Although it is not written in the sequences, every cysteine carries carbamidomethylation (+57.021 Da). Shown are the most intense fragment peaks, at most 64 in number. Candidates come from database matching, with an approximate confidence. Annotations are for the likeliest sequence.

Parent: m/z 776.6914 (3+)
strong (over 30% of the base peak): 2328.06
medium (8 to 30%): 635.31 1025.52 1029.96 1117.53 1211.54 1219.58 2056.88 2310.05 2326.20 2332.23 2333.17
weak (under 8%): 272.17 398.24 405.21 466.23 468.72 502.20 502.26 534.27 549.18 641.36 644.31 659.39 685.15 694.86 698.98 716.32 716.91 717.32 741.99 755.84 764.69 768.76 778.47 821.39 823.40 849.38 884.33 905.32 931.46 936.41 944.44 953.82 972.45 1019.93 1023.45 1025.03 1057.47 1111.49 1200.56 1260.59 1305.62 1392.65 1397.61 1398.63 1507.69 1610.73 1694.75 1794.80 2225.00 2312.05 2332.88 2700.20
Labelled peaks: y2 +PR = 272.17; y4 +FD = 534.27; y5 +T = 635.31; y6 +W = 821.39; y7 +D = 936.41; y7++ = 468.72; y8 +S = 1023.45; y10 +TS = 1211.54; y11 +W = 1397.61; b7 = 717.32; b8 +K[hydroxyisobutyryl] = 931.46; b8++ = 466.23; b9 +W = 1117.53; b11 +TS = 1305.62; b12 +S = 1392.65; b13 +D = 1507.69; b15 +WT = 1794.80; b17 +FD = 2056.88; b10-H2O = 1200.56; b11-H2O++ = 644.31; b17-H2O++ = 1019.93; precursor = 2328.06; PTDGM internal = 502.20; K[hydroxyisobutyryl]WT internal = 502.26
Top hit: SKPTDGMK[hydroxyisobutyryl]WTSSDWTFDPR
Match confidence: 0.90
Modifications: hydroxyisobutyrylation on K8
Chemical formula: C103H150N26O34S
Precursor error: -0.2 ppm
Intensity explained: 60%
From protein: Kynurenine--oxoglutarate transaminase 3 (Kyat3, Q71RI9)
Order not shown by the fragments: S1-M7, T10-S11, F16-D17, P18-R19

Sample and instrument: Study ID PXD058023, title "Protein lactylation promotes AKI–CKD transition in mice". The sample analysed here came from Mus musculus. The study asks whether protein lactylation drives the transition from acute kidney injury to chronic kidney disease in mice. Severe and moderate ischemic AKI models (35 or 25 min bilateral renal ischemia) were compared, and the lactylome of kidney tissue was profiled over time after injury. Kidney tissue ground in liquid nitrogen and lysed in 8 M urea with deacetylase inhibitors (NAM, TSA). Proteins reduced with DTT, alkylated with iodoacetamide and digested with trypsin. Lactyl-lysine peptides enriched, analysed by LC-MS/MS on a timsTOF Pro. Conditions of this sample: material: kidney. Proteins were digested with trypsin. Recorded on timsTOF Pro. Fragment peaks have been charge-reduced to 1+ wherever their charge could be determined.